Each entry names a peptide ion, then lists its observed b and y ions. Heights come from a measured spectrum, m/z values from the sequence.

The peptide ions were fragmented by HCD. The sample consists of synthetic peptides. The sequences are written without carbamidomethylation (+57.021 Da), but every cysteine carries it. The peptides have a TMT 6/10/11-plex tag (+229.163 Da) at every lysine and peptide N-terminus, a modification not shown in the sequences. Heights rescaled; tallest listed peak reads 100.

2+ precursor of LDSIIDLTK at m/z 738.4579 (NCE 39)
343.2543 50 b(1)
376.2757 68 y(1)
458.2812 100 b(2)
477.3234 39 y(2)
545.3132 50 b(3)
590.4075 74 y(3)
658.3973 38 b(4)
705.4344 29 y(4)
771.4814 19 b(5)
818.5185 24 y(5)
886.5083 58 b(6)
931.6025 6 y(6)
999.5924 11 b(7)
1018.6346 20 y(7)
1100.6400 4 b(8)
1133.6615 9 y(8)

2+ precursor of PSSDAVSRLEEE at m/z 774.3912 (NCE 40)
148.0604 15 y(1)
277.1030 4 y(2)
501.2870 12 b(3)
515.2800 30 b(8)++
571.8220 5 b(9)++
616.3140 100 b(4)
636.3433 26 b(10)++
675.3308 7 y(5)
687.3511 80 b(5)
700.8646 9 b(11)++
762.3629 7 y(6)
786.4195 51 b(6)
861.4312 5 y(7)
873.4515 12 b(7)
932.4683 73 y(8)
1134.5273 8 y(10)
1221.5593 9 y(11)

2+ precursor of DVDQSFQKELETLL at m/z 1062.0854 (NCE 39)
245.1860 2 y(2)
345.1971 74 b(1)
444.2656 22 b(2)
559.2925 100 b(3)
687.3511 20 b(4)
703.8876 30 b(8)++
768.4089 58 b(9)++
774.3831 19 b(5)
824.9510 26 b(10)++
840.4563 1 y(12)++
889.4723 43 b(11)++
889.9905 26 y(13)++
921.4515 11 b(6)
939.9961 14 b(12)++
996.5381 3 b(13)++
1049.5101 15 b(7)
1074.6608 5 y(7)
1202.7194 3 y(8)
1406.7679 2 b(8)
1436.8198 2 y(10)
1535.8105 2 b(9)
1679.9053 2 y(12)

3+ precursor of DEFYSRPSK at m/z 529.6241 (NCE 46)
280.6839 6 y(3)++
345.1971 45 b(1)
358.7345 2 y(4)++
376.2757 40 y(1)
463.3078 49 y(2)
474.2397 100 b(2)
483.7821 3 y(6)++
514.2560 7 b(6)++
557.3163 8 y(7)++
560.3605 95 y(3)
606.2983 4 b(8)++
621.3082 75 b(3)
621.8376 14 y(8)++
784.3715 23 b(4)
871.4035 12 b(5)

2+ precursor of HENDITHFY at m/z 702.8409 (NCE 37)
182.0812 3 y(1)
329.1496 4 y(2)
363.1744 33 b(4)++
367.2291 14 b(1)
419.7165 2 b(5)++
466.2085 4 y(3)
470.2403 3 b(6)++
496.2717 12 b(2)
538.7698 1 b(7)++
610.3146 7 b(3)
725.3416 100 b(4)
838.4257 27 b(5)
939.4733 26 b(6)

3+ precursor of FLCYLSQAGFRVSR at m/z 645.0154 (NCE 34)
175.1190 79 y(1)
262.1510 12 y(2)
361.2194 26 y(3)
377.2386 48 b(1)
396.7274 16 y(7)++
460.7567 14 y(8)++
490.3227 31 b(2)
504.2727 17 y(9)++
560.8147 11 y(10)++
642.3464 18 y(11)++
650.3533 100 b(3)
721.4104 8 y(6)
722.3617 38 y(12)++
778.9037 50 y(13)++
786.9133 19 b(11)++
792.4475 8 y(7)
813.4167 86 b(4)
836.4476 8 b(12)++
879.9636 47 b(13)++
926.5007 30 b(5)
1007.5381 10 y(9)
1013.5328 14 b(6)
1141.5913 3 b(7)

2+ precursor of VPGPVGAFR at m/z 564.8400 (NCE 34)
175.1190 14 y(1)
322.1874 2 y(2)
323.6872 3 y(6)++
329.2386 97 b(1)
400.7243 5 y(8)++
450.2459 3 y(4)
483.3128 5 b(3)
549.3143 1 y(5)
646.3671 2 y(6)
679.4340 3 b(5)
703.3886 4 y(7)
736.4555 4 b(6)
800.4413 100 y(8)
807.4926 6 b(7)
954.5610 2 b(8)

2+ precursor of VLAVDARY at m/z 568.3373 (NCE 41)
182.0812 5 y(1)
329.2386 45 b(1)
338.1823 4 y(2)
409.2194 100 y(3)
442.3227 37 b(2)
513.3598 57 b(3)
524.2463 2 y(4)
612.4282 21 b(4)
623.3148 1 y(5)
694.3519 5 y(6)
727.4551 69 b(5)
798.4922 6 b(6)
807.4359 11 y(7)

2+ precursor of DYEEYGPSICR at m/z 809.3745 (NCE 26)
175.1190 65 y(1)
335.1496 12 y(2)
345.1971 100 b(1)
448.2337 7 y(3)
508.2605 35 b(2)
632.3185 31 y(5)
637.3031 63 b(3)
689.3399 43 y(6)
766.3456 100 b(4)
852.4033 92 y(7)
929.4090 64 b(5)
981.4459 59 y(8)
986.4305 58 b(6)
1110.4884 35 y(9)
1170.5153 37 b(8)
1273.5518 95 y(10)
1283.5994 34 b(9)
1443.6300 36 b(10)

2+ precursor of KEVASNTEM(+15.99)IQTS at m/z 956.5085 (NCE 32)
106.0499 3 y(1)
207.0975 2 y(2)
335.1561 7 y(3)
544.3292 5 b(6)++
587.4281 5 b(1)
594.8531 9 b(7)++
659.3744 63 b(8)++
716.4707 6 b(2)
732.8921 100 b(9)++
789.4341 33 b(10)++
815.5391 6 b(3)
853.4634 28 b(11)++
886.5762 6 b(4)
903.9872 4 b(12)++
973.6083 3 b(5)
1087.6511 6 b(6)
1188.6989 3 b(7)
1317.7415 10 b(8)
1464.7769 4 b(9)
1577.8610 2 b(10)

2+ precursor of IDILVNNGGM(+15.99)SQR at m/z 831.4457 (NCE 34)
175.1190 23 y(1)
303.1775 8 y(2)
343.2543 31 b(1)
390.2096 8 y(3)
458.2812 100 b(2)
571.3653 38 b(3)
684.4493 38 b(4)
783.5178 31 b(5)
879.3737 8 y(8)
897.5607 8 b(6)
1204.6102 15 y(11)
1319.6372 8 y(12)